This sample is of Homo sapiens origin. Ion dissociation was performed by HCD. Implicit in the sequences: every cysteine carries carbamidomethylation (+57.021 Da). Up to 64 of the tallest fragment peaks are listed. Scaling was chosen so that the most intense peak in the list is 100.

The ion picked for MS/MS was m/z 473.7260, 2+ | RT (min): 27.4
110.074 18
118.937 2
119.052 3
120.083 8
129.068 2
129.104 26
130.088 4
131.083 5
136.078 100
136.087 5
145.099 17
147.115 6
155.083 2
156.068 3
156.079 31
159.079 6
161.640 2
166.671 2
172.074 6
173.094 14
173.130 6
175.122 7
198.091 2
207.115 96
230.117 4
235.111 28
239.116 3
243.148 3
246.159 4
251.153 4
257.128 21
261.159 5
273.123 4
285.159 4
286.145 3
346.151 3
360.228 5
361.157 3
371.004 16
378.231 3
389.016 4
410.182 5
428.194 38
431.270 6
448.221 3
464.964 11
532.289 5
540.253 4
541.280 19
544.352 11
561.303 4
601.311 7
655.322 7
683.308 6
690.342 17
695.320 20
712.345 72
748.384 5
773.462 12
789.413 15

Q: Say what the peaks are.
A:
mz,ion
156.079,y1
257.128,y2
428.194,y4
541.280,y5
655.322,y6
712.345,y7
235.111,b2
239.116,y2-H2O
410.182,y4-H2O
695.320,y7-NH3
207.115,a2
172.074,internal GN
273.123,internal GNT
285.159,internal GNL
110.074,H immonium
136.078,Y immonium

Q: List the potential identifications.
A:
#1 AYGNLGNTH - 99%